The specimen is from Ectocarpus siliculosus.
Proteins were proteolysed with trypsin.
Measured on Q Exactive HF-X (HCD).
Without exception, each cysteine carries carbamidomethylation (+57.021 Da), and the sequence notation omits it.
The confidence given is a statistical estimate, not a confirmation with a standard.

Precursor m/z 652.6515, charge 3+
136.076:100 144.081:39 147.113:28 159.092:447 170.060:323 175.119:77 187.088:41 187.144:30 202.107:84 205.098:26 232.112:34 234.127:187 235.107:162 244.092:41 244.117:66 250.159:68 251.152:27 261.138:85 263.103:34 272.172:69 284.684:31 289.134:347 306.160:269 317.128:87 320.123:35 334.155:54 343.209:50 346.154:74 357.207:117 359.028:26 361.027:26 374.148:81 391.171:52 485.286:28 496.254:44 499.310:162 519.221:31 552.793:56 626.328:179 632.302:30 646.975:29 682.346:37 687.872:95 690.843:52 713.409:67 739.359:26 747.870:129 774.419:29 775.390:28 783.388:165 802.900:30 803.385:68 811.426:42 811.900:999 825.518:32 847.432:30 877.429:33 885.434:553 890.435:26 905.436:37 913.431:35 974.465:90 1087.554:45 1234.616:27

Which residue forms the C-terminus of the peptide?
R, arginine.

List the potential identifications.
WFGANEFIYDVDRAPR
ID confidence: 99%

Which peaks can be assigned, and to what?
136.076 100 imm. Y
144.081 39 unassigned
147.113 28 unassigned
159.092 447 imm. W
170.060 323 unassigned
175.119 77 y1
187.088 41 unassigned
187.144 30 unassigned
202.107 84 unassigned
205.098 26 internal FG
232.112 34 unassigned
234.127 187 unassigned
235.107 162 unassigned
244.092 41 internal NE
244.117 66 unassigned
250.159 68 y4 2+
251.152 27 unassigned
261.138 85 unassigned
263.103 34 unassigned
272.172 69 y2
284.684 31 unassigned
289.134 347 unassigned
306.160 269 a2
317.128 87 unassigned
320.123 35 unassigned
334.155 54 b2
343.209 50 y3
346.154 74 unassigned
357.207 117 y6 2+
359.028 26 unassigned
361.027 26 unassigned
374.148 81 unassigned
391.171 52 unassigned
485.286 28 unassigned
496.254 44 y8 2+
499.310 162 y4
519.221 31 unassigned
552.793 56 y9 2+
626.328 179 y10 2+
632.302 30 unassigned
646.975 29 prec-NH3 3+
682.346 37 unassigned
687.872 95 unassigned
690.843 52 y11 2+
713.409 67 y6
739.359 26 y12-NH3 2+
747.870 129 y12 2+
774.419 29 unassigned
775.390 28 unassigned
783.388 165 y13 2+
802.900 30 y14-H2O 2+
803.385 68 y14-NH3 2+
811.426 42 unassigned
811.900 999 y14 2+
825.518 32 unassigned
847.432 30 unassigned
877.429 33 unassigned
885.434 553 y15 2+
890.435 26 unassigned
905.436 37 unassigned
913.431 35 unassigned
974.465 90 y8-NH3
1087.554 45 y9-NH3
1234.616 27 y10-NH3

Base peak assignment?
m/z 811.900 represents y14 2+, namely the last 14 residues (GANEFIYDVDRAPR), charge 2+.

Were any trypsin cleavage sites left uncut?
The number of missed sites is 1: after R13.

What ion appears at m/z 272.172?
That's y2 at m/z 272.172, in other words the last 2 residues (PR), charge 1+.

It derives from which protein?
Uncharacterized protein (Esi_0380_0006, D7FZN7), residues 28 to 43.